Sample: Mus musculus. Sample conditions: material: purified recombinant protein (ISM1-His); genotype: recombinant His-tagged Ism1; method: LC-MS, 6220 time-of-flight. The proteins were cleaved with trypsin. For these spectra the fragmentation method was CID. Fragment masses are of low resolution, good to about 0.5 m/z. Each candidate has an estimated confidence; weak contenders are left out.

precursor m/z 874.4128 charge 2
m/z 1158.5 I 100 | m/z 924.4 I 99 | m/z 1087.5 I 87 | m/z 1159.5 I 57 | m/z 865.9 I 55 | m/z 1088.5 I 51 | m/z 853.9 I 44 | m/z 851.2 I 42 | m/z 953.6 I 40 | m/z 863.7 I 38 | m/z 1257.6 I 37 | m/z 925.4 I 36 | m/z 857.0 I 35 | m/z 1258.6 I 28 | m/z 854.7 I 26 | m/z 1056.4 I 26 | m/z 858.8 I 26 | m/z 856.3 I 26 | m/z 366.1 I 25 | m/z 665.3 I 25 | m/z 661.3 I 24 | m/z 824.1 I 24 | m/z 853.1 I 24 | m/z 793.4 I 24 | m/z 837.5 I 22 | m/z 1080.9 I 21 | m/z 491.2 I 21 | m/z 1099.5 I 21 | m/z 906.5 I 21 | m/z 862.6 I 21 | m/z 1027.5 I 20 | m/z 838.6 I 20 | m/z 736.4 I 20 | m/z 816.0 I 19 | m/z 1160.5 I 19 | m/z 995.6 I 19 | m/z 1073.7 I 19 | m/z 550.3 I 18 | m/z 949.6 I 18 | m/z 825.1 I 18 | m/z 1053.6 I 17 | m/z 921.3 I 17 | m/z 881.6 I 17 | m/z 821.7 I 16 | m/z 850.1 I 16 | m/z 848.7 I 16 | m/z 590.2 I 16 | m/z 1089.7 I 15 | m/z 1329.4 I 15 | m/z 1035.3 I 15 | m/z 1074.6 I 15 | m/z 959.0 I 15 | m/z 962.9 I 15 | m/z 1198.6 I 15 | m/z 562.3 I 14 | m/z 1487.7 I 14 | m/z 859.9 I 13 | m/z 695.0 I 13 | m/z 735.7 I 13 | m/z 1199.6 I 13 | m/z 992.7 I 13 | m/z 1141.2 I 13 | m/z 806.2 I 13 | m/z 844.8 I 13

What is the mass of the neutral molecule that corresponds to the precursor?
M = (m/z − 1.00728) × 2 = 1746.811 Da.

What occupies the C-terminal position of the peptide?
R, arginine.

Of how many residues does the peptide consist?
Number of residues: 15.

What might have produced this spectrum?
* YPTEVAYSTADIFDR, almost certain

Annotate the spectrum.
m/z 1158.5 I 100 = y10 | m/z 924.4 I 99 = y8 | m/z 1087.5 I 87 = y9 | m/z 1159.5 I 57 = y10 iso1 | m/z 865.9 I 55 = prec-H2O++ | m/z 1088.5 I 51 = y9 iso1 | m/z 853.9 I 44 = ? | m/z 851.2 I 42 = ? | m/z 953.6 I 40 = ? | m/z 863.7 I 38 = ? | m/z 1257.6 I 37 = y11 | m/z 925.4 I 36 = y8 iso1 | m/z 857.0 I 35 = ? | m/z 1258.6 I 28 = y11 iso1 | m/z 854.7 I 26 = ? | m/z 1056.4 I 26 = ? | m/z 858.8 I 26 = ? | m/z 856.3 I 26 = ? | m/z 366.1 I 25 = ? | m/z 665.3 I 25 = y5 | m/z 661.3 I 24 = b6 | m/z 824.1 I 24 = ? | m/z 853.1 I 24 = ? | m/z 793.4 I 24 = ? | m/z 837.5 I 22 = y7 | m/z 1080.9 I 21 = ? | m/z 491.2 I 21 = b4 | m/z 1099.5 I 21 = ? | m/z 906.5 I 21 = ? | m/z 862.6 I 21 = ? | m/z 1027.5 I 20 = ? | m/z 838.6 I 20 = ? | m/z 736.4 I 20 = y6 | m/z 816.0 I 19 = ? | m/z 1160.5 I 19 = ? | m/z 995.6 I 19 = ? | m/z 1073.7 I 19 = ? | m/z 550.3 I 18 = y4 | m/z 949.6 I 18 = ? | m/z 825.1 I 18 = ? | m/z 1053.6 I 17 = ? | m/z 921.3 I 17 = ? | m/z 881.6 I 17 = ? | m/z 821.7 I 16 = ? | m/z 850.1 I 16 = ? | m/z 848.7 I 16 = ? | m/z 590.2 I 16 = b5 | m/z 1089.7 I 15 = ? | m/z 1329.4 I 15 = ? | m/z 1035.3 I 15 = ? | m/z 1074.6 I 15 = ? | m/z 959.0 I 15 = ? | m/z 962.9 I 15 = ? | m/z 1198.6 I 15 = b11 | m/z 562.3 I 14 = a5 | m/z 1487.7 I 14 = y13 | m/z 859.9 I 13 = ? | m/z 695.0 I 13 = ? | m/z 735.7 I 13 = ? | m/z 1199.6 I 13 = b11 iso1 | m/z 992.7 I 13 = ? | m/z 1141.2 I 13 = ? | m/z 806.2 I 13 = ? | m/z 844.8 I 13 = ?

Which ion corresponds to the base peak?
m/z 1158.5 is identified as y10, representing the last 10 residues (AYSTADIFDR), charge 1+.

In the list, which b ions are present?
b4, b5, b6 and b11.

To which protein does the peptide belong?
Isthmin-1 (Ism1, A2ATD1), residues 316 to 330.